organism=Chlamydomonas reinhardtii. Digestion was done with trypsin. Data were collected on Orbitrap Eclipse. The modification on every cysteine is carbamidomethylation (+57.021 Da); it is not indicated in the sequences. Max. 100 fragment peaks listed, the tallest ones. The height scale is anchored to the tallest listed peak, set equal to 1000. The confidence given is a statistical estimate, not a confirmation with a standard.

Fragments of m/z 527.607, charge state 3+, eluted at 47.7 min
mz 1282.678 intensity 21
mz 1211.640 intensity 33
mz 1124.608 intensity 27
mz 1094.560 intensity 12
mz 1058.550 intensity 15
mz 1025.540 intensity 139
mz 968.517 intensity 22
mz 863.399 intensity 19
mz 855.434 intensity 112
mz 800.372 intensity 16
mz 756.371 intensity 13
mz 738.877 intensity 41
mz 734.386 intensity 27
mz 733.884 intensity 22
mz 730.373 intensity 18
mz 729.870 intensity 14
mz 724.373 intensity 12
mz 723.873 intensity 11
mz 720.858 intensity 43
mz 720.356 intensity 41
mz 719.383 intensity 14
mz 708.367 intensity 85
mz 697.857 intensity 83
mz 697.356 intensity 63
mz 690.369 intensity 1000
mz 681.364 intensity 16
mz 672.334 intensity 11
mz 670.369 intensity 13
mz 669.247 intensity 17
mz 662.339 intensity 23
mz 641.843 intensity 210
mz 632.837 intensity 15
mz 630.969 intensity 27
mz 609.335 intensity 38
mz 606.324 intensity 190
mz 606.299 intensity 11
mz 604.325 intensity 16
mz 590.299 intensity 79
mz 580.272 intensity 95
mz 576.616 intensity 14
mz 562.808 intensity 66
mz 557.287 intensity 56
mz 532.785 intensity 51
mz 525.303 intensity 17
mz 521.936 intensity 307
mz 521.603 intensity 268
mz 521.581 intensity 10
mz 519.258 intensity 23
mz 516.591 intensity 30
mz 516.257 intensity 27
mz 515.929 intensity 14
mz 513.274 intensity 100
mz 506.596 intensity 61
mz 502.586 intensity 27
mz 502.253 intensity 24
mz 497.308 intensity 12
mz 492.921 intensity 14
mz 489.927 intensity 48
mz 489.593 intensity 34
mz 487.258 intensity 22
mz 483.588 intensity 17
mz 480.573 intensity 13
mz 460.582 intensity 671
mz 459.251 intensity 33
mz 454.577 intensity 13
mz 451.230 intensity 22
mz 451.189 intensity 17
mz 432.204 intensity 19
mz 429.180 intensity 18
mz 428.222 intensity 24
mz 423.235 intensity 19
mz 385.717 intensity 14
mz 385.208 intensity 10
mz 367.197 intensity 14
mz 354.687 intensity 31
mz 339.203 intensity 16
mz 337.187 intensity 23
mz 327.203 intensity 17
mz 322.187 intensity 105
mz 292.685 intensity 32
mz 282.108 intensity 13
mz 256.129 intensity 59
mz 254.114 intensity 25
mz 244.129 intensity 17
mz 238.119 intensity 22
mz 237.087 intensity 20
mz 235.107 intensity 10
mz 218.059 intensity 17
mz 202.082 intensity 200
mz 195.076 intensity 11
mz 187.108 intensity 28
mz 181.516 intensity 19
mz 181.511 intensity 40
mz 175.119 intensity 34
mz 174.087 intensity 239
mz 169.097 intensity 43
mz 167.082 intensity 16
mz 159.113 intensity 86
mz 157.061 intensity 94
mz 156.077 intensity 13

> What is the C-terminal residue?
The residue is arginine (R).

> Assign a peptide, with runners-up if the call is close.
NSPASVGLFKEEFR [99%]

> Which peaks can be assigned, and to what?
ion	m/z
y1	175.119
y2	322.187
y3	451.230
y4	580.272
y5	708.367
y5++	354.687
y6	855.434
y6++	428.222
y7	968.517
y8	1025.540
y8++	513.274
y9	1124.608
y9++	562.808
y10	1211.640
y10++	606.324
y11	1282.678
y11++	641.843
y12++	690.369
y12+++	460.582
y13++	733.884
y13+++	489.593
b2	202.082
y11-H2O++	632.837
y12-H2O++	681.364
b3-NH3	282.108
b11-NH3++	557.287
a2	174.087
parent-H2O+++	521.603
parent-NH3+++	521.936
SV-CO internal	159.113
PA internal	169.097
SV internal	187.108
SPA-H2O internal	238.119
SVG internal	244.129
SPA internal	256.129
PASVGL internal	525.303
y13+++ iso1	489.927
y13++ iso1	734.386